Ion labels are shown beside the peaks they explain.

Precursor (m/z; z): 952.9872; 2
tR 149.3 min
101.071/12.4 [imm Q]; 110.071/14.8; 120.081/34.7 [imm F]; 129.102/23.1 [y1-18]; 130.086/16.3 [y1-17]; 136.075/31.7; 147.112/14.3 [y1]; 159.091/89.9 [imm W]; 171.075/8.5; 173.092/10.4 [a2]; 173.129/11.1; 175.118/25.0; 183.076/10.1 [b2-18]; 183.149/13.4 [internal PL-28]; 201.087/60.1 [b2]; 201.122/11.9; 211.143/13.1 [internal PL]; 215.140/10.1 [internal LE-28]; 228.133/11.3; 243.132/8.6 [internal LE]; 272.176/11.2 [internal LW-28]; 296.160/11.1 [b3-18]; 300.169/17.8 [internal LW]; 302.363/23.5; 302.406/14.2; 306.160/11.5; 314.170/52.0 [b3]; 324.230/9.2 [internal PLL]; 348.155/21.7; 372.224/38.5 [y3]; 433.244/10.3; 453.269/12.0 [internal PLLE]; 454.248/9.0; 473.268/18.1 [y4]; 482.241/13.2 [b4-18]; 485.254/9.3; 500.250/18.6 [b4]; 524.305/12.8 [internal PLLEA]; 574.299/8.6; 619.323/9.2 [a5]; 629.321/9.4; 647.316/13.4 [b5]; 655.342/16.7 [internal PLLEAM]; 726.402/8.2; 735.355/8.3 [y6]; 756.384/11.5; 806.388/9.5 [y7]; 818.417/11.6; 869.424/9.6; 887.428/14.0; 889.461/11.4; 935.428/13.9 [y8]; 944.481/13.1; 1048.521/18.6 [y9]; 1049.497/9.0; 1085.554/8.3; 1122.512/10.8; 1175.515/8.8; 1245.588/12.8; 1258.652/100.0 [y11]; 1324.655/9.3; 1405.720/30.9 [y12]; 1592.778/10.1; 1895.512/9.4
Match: EALWFPLLEAMMTPQK
Chance of being right: 99%
Calculated mass: 1903.9576 Da
Backbone bonds with an ion: 11 of 15
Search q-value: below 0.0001
From protein: Vacuolar protein sorting-associated protein 8 homolog (Vps8, Q0P5W1)
Organism: Mus musculus
Neutral mass: 1903.960 Da
Order not fixed by the main ion series: E1-A2, P6-L7, P14-Q15

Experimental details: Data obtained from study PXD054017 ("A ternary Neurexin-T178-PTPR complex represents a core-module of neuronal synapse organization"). Species listed for the study: Mus musculus and Rattus norvegicus. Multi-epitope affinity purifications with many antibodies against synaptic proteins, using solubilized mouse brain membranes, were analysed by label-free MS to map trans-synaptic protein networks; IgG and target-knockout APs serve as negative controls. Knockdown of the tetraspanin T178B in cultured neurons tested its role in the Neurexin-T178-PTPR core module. Experimental condition: material: brain membrane fraction; treatment: none (input membranes); method: Q Exactive HF-X, HCD top25. Enzyme: trypsin. Frag. method: HCD.